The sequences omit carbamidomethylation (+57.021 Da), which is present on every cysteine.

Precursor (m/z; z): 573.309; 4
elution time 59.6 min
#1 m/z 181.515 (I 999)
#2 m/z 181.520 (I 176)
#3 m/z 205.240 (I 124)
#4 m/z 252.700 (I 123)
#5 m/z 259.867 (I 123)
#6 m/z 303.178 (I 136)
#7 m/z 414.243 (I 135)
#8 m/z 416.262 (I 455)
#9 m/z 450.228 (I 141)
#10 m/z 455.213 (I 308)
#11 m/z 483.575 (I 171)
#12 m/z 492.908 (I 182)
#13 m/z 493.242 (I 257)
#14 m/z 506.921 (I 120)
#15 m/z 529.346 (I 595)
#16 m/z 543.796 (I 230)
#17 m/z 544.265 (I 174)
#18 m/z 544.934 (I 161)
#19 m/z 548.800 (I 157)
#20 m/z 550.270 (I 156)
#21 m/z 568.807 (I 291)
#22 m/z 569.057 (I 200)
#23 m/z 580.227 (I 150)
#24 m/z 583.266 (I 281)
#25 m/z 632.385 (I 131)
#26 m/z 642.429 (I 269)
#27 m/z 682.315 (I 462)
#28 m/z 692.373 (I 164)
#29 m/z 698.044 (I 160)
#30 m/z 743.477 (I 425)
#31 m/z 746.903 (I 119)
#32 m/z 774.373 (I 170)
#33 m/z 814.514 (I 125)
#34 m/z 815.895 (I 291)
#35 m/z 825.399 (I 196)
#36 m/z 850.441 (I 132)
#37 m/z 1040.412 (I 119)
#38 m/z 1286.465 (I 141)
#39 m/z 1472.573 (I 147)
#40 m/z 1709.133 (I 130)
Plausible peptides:
1. TPLEDAVRGDHGDLATLLIQR (fairly confident, 90%)
Molecular formula: C98H164N30O33
Calculated mass: 2289.2077 Da
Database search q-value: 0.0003
Observed mass: 2289.207 Da
Explained peaks:
y2: 303.178
y3: 416.262
y4: 529.346
y5: 642.429
y6: 743.477
y7: 814.514
y19^3: 698.044
b13^2: 682.315
b13^3: 455.213
b14^3: 492.908
b15^2: 774.373
b16^3: 550.270
b16-H2O^2: 815.895
precursor-H2O^4: 568.807
precursor-NH3^4: 569.057
b14^3 13C: 493.242

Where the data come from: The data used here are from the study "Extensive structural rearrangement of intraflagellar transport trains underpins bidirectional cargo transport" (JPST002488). The sample analysed here came from Chlamydomonas reinhardtii. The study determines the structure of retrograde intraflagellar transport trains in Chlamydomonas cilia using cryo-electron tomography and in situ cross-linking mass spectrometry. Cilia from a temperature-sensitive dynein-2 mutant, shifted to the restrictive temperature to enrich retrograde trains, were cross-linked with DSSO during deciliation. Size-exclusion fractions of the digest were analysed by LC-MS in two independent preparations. The sample: strain: CC-4422 (dhc1b-3, mt+); genotype: dhc1b-3 temperature-sensitive dynein-2 heavy chain mutant; material: cilia; treatment: 34 °C for 10 hours, in situ DSSO cross-linking; medium: Tris-acetate-phosphate (TAP); extract: DSSO cross-linked peptides, size exclusion chromatography fraction; fraction: SEC C4. Enzymatic digestion was performed using trypsin. Run on Orbitrap Eclipse.